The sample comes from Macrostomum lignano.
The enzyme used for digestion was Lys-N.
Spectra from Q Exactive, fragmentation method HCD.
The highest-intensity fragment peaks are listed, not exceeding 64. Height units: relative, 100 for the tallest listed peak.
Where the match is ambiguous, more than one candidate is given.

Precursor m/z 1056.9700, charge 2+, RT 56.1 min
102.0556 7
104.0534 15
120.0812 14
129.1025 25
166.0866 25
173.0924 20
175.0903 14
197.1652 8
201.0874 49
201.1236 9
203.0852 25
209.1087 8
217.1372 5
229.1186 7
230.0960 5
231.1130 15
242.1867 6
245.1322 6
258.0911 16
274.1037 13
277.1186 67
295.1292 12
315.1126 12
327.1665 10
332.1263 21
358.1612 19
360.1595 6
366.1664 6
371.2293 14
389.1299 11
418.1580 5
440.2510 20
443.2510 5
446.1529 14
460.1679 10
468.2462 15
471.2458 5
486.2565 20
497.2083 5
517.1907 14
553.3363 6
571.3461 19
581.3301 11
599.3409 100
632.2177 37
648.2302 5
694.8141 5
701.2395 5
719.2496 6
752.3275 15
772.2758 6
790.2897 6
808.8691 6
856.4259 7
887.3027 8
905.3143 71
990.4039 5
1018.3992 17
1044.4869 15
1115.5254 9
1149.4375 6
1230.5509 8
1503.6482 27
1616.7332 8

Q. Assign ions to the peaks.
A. b5 599.3409; y2-H2O 277.1186; AE internal 201.0874; PC[Carbamidomethyl]GMAD internal 632.2177; b14 1503.6482; y1 166.0866; MA internal 203.0852; MAE internal 332.1263; b4 486.2565; AE-CO internal 173.0924; a5 571.3461; LED internal 358.1612; PC[Carbamidomethyl] internal 258.0911; b14++ 752.3275; b4-H2O 468.2462; b9 1044.4869; imm(M) 104.0534; PC[Carbamidomethyl]GM internal 446.1529; MA-CO internal 175.0903; imm(F) 120.0812; PC[Carbamidomethyl]GMA internal 517.1907; b3 371.2293; ADS internal 274.1037; y2 295.1292; PC[Carbamidomethyl]G internal 315.1126; DSAD internal 389.1299; b5-H2O 581.3301; DI-CO internal 201.1236; b10 1115.5254; b11 1230.5509; b15 1616.7332; b7 856.4259; DI internal 229.1186; imm(E) 102.0556; IM internal 245.1322; b2 242.1867; DIM internal 360.1595; y3 366.1664; b15++ 808.8691; PC[Carbamidomethyl]-CO internal 230.0960; LEDI internal 471.2458; y4 497.2083; b13++ 694.8141; IM-CO internal 217.1372

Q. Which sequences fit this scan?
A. {"KLEDIPC[Carbamidomethyl]GMADSADIMAEF": "99%"}